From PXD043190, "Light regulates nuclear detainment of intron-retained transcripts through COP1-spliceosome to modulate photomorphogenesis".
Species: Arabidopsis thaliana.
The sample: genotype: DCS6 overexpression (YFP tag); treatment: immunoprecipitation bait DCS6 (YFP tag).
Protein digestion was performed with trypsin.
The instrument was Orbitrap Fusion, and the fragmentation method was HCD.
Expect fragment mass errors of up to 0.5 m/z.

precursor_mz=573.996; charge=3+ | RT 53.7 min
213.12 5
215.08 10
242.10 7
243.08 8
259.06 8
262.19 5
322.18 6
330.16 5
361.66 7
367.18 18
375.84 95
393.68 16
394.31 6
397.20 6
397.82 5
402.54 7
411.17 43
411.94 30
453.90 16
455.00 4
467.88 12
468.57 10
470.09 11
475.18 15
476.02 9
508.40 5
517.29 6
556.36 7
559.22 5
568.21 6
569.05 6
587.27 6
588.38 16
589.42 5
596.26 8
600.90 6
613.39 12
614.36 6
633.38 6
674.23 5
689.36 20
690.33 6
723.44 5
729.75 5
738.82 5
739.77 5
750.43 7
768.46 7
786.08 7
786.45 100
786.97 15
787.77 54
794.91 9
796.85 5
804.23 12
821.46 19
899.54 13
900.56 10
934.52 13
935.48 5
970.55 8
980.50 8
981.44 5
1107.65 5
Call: KEELLHALPTLVNSR - confident, 99%
Intensity explained: 52%
Precursor neutral mass: 1718.966 Da
Order not shown by the fragments: K1-L5, V12-N13, S14-R15
Fragment ions:
ion	m/z
y2	262.19
b6 2+	375.84
y7 2+	393.68
b7 2+	411.17
b8 2+	467.88
y4	475.18
y5	588.38
y5 isotope	589.42
b5	613.39
y6	689.36
y6 isotope	690.33
b6	750.43
y7-H2O	768.46
y7	786.45
b7	821.46
y8	899.54
b8	934.52
b8 isotope	935.48
y9	970.55
y10	1107.65